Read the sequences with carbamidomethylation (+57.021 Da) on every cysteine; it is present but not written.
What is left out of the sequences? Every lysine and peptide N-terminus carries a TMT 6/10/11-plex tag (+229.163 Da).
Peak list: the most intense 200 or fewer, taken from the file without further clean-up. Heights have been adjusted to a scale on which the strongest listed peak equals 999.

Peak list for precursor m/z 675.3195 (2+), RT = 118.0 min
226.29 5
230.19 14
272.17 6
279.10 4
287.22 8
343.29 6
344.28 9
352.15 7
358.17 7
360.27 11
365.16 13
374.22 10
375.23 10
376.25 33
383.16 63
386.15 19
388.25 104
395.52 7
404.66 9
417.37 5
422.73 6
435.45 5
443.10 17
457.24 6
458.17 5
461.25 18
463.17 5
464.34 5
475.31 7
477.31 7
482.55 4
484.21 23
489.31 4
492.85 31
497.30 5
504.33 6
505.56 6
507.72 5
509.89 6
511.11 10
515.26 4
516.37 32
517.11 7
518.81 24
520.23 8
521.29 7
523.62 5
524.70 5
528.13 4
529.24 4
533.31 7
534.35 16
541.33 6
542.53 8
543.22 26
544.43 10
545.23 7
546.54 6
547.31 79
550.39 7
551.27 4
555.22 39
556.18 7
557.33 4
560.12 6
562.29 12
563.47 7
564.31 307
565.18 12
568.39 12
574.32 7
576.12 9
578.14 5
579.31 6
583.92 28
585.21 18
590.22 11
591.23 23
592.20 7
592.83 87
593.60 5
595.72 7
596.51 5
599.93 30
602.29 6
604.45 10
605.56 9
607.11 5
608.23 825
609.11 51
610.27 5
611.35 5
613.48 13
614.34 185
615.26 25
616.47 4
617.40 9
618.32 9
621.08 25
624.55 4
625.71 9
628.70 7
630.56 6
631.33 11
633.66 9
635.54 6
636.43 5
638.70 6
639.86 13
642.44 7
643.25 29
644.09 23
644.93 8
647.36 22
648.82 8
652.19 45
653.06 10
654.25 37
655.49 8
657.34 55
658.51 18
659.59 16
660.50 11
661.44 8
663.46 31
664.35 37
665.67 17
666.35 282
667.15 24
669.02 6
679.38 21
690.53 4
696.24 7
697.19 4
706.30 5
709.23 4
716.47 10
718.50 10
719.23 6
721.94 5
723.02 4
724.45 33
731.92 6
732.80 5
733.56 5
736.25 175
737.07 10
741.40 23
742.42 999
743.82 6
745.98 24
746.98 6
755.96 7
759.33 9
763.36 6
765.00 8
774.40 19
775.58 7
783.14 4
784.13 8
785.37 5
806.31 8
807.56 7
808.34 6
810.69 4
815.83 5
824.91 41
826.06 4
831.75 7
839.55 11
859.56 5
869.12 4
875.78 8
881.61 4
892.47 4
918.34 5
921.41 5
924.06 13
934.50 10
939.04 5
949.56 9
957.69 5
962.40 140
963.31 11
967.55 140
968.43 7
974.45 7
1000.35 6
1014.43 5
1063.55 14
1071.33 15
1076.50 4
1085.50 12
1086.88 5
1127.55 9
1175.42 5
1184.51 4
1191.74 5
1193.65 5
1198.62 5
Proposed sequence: GTPEQPQCGF, almost certain, 99%
Modified residues: only the fixed ones
Monoisotopic mass: 1348.6284 Da
Mass error: -3.0 ppm
Explained intensity: 57%
Cleavages seen: 4 of 9
Source protein: Glutaredoxin-related protein 5, mitochondrial (Glrx5, D4ADD7)
Species: Rattus norvegicus
Observed mass: 1348.624 Da
Termini: one end was not made by the enzyme
Stretches of unproven order: G1-T2, P3-E4, P6-Q7, C8-F10
What each peak is: 383.16 = y3, 388.25 = b2, 591.23 = y5-NH3, 592.20 = y5-NH3 iso1, 608.23 = y5, 609.11 = y5 iso1, 614.34 = b4, 615.26 = b4 iso1, 666.35 = parent-H2O 2+, 724.45 = b5-H2O, 736.25 = y6, 737.07 = y6 iso1, 742.42 = b5, 962.40 = y8, 963.31 = y8 iso1, 967.55 = b7, 968.43 = b7 iso1

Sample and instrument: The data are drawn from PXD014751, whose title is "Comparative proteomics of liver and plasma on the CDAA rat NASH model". Sample organism: Rattus norvegicus. Sample conditions: strain: Han Wistar (RjHan:WI); time: 12 weeks on diet; diet: CDAA and CSAA animals mixed in one TMT plex. Proteolysis was carried out with trypsin. The spectra come from Orbitrap Fusion Lumos, and fragmentation was by CID. Fragments were measured at unit resolution, so match them within 0.5 m/z.